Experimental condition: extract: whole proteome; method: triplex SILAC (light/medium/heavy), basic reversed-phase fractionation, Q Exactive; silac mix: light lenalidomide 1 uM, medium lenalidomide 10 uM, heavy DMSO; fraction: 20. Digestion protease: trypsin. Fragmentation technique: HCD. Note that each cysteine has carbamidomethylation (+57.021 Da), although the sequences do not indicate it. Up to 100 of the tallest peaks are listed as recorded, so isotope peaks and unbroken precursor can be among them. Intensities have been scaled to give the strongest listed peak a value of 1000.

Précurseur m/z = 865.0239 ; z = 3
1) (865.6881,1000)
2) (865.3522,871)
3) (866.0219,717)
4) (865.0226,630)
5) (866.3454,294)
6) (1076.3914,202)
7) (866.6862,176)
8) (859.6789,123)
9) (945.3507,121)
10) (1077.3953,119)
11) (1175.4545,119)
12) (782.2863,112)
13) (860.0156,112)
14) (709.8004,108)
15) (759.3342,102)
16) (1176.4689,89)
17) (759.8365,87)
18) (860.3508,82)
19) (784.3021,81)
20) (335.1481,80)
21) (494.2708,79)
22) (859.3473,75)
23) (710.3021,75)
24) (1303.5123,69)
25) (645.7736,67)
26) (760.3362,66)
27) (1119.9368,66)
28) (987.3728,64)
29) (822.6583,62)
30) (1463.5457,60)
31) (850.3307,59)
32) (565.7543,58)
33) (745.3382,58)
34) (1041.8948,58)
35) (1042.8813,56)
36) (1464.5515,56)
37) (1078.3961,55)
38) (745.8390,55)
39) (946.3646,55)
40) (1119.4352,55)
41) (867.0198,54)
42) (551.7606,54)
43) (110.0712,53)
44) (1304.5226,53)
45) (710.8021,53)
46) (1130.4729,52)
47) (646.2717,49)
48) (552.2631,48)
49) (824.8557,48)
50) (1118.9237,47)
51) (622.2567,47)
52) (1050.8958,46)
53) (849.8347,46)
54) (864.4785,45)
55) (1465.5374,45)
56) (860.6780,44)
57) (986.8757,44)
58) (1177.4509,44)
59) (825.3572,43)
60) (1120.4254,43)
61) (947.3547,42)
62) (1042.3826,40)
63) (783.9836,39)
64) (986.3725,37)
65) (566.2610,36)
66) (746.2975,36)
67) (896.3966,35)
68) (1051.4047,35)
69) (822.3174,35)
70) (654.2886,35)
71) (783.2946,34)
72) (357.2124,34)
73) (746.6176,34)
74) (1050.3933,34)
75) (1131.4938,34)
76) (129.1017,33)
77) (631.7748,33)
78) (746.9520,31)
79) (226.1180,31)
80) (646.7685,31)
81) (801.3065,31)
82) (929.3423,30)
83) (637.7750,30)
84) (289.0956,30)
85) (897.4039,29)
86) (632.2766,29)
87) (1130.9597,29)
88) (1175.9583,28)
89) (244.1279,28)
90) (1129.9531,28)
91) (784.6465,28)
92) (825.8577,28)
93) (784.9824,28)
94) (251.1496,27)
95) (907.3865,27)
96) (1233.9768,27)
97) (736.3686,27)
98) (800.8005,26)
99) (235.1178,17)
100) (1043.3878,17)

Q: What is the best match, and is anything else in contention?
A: KDLHQNCPHCQVMYCSAECR
Estimated confidence: high

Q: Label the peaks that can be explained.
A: Imm-H 110.0712 | b2-H2O 226.1180 | int(PH) 235.1178 | b2 244.1279 | int(LH) 251.1496 | int(CQ) 289.0956 | y2 335.1481 | b3 357.2124 | b4 494.2708 | b9++ 565.7543 | b9++ isotope 566.2610 | y5 622.2567 | b10++ 645.7736 | b10++ isotope 646.2717 | b10++ 2nd isotope 646.7685 | b11++ 709.8004 | b11++ isotope 710.3021 | b11++ 2nd isotope 710.8021 | b6 736.3686 | b12++ 759.3342 | b12++ isotope 759.8365 | b12++ 2nd isotope 760.3362 | y6 782.2863 | y6 isotope 783.2946 | y18+++ 783.9836 | y12++ 800.8005 | y12++ isotope 801.3065 | y19+++ 822.3174 | y19+++ isotope 822.6583 | b13++ 824.8557 | b13++ isotope 825.3572 | b13++ 2nd isotope 825.8577 | precursor-NH3+++ 859.3473 | precursor-NH3+++ isotope 859.6789 | precursor-NH3+++ 2nd isotope 860.0156 | precursor-NH3+++ 3rd isotope 860.3508 | precursor+++ 865.0226 | precursor+++ isotope 865.3522 | precursor+++ 2nd isotope 865.6881 | precursor+++ 3rd isotope 866.0219 | b7 896.3966 | b7 isotope 897.4039 | y14++ 929.3423 | y7 945.3507 | y15++ 986.3725 | y15++ isotope 986.8757 | y15++ 2nd isotope 987.3728 | y16-NH3++ 1041.8948 | y16++ 1050.3933 | y16++ isotope 1050.8958 | y16++ 2nd isotope 1051.4047 | y8 1076.3914 | y8 isotope 1077.3953 | y8 2nd isotope 1078.3961 | y17++ 1118.9237 | y17++ isotope 1119.4352 | y17++ 2nd isotope 1119.9368 | b18++ 1129.9531 | y9 1175.4545 | y10 1303.5123 | y10 isotope 1304.5226 | y11 1463.5457 | y11 isotope 1464.5515